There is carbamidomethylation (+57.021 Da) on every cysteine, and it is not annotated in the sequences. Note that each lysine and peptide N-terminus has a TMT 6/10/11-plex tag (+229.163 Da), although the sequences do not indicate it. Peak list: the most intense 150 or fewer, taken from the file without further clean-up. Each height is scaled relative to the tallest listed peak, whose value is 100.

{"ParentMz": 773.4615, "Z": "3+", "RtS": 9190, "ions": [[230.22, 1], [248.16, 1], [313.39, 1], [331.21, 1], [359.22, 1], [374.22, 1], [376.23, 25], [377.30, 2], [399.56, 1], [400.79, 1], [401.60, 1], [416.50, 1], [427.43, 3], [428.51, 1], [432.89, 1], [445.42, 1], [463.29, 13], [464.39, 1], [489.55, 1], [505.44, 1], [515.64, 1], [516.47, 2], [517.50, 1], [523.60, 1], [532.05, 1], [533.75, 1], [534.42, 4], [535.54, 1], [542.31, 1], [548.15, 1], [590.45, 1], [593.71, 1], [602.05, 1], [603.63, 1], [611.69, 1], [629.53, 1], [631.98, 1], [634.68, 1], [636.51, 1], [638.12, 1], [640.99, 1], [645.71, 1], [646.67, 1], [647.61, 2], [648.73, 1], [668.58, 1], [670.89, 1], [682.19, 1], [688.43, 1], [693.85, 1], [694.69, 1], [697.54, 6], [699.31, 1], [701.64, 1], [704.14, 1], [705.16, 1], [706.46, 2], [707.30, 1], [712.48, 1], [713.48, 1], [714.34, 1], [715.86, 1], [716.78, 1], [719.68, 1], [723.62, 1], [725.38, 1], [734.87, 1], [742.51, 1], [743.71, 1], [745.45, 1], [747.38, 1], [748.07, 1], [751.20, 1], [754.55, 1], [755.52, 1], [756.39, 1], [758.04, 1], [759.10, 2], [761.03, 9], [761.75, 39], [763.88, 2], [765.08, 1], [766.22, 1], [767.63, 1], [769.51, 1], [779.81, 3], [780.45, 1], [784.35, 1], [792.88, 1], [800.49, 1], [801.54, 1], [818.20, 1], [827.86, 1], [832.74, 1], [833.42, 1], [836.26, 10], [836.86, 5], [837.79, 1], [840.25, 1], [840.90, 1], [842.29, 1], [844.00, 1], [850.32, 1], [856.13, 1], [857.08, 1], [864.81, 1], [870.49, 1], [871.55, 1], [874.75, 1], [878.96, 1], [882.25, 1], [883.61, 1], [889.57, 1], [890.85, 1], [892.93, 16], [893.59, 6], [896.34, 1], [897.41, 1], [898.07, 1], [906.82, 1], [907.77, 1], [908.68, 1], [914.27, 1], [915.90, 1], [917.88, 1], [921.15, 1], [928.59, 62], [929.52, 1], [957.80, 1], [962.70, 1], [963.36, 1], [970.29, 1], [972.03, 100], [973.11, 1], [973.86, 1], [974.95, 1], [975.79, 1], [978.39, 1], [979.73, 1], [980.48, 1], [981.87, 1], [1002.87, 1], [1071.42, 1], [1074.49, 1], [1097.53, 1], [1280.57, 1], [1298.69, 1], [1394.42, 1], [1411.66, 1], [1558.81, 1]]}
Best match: TLAQLNPETTLFIIASK (prob. 90%)
Theoretical neutral mass: 2317.3663 Da | Error: -1.6 ppm | Bond coverage: 5 of 16 | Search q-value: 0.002 | Protein match: Glucose-6-phosphate isomerase (GPI, A0A671TJT3) | Protein positions: 218-234
Explained peaks:
y1: 376.23
y1 iso1: 377.30
b2-NH3: 427.43
b2-NH3 iso1: 428.51
y2: 463.29
y2 iso1: 464.39
y3: 534.42
y3 iso1: 535.54
b11-H2O^2+: 697.54
b12^2+: 779.81
b13^2+: 836.26
b14^2+: 892.93
b15^2+: 928.59
b16^2+: 972.03

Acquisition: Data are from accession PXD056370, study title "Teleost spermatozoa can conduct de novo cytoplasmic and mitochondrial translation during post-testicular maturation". The sample under study is from Sparus aurata. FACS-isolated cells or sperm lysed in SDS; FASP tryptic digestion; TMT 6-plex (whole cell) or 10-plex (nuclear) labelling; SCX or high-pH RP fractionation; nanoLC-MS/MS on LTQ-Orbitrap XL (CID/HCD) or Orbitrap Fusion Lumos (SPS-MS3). The proteins underwent trypsin digestion. The fragments were produced by CID. MS2 resolution: low (0.5 m/z tolerance).